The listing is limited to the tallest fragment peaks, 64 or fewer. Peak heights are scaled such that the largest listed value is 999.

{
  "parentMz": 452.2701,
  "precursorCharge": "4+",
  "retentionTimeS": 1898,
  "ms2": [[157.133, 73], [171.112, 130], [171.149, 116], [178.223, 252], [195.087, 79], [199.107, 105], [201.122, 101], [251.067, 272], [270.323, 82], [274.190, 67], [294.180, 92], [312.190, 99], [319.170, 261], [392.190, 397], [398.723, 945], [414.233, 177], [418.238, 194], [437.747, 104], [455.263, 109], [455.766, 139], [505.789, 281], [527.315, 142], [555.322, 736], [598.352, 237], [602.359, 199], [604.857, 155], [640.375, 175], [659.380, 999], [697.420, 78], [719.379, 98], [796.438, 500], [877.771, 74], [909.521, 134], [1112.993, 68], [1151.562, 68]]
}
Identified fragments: 319.170 = y3, 418.238 = y4, 602.359 = y6, 659.380 = y7, 796.438 = y8, 398.723 = y8 2+, 909.521 = y9, 455.263 = y9 2+, 505.789 = y10 2+, 555.322 = y11 2+, 604.857 = y12 2+, 640.375 = y13 2+, 414.233 = b4, 527.315 = b5, 598.352 = b6, 697.420 = b7, 199.107 = b2-NH3, 171.112 = internal-AV, 195.087 = internal-HG, 201.122 = internal-VT, 294.180 = internal-PTI-H2O, 312.190 = internal-PTI
Sequence: SKPTIAVVTLHGAIVSGR (confidence 99%)
Chemical formula: C80H140N24O23
Monoisotopic mass: 1805.0523 Da
Intensity explained: 77%
Bond coverage: 11 of 17
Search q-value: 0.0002
Protein: Signal peptide peptidase SppA, 67K type (sppA, A0QSH0)
Species: Mycolicibacterium smegmatis
Residues whose order the peaks leave open: S1-T4, A13-I14, S16-R18

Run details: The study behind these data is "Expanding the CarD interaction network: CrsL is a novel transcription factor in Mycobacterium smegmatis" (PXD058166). Biological source: Mycolicibacterium smegmatis. Sample details: material: cells; genotype: CarD-FLAG; treatment: anhydrotetracycline induction; dose: 1 ng/mL anhydrotetracycline; time: stationary phase (24 h); medium: Middlebrook 7H9 with 0.2% glycerol and 0.05% Tween 80; extract: anti-FLAG immunoprecipitation eluate. Peptides were produced with trypsin as the protease. MS instrument: Orbitrap Fusion Lumos | fragmentation: HCD.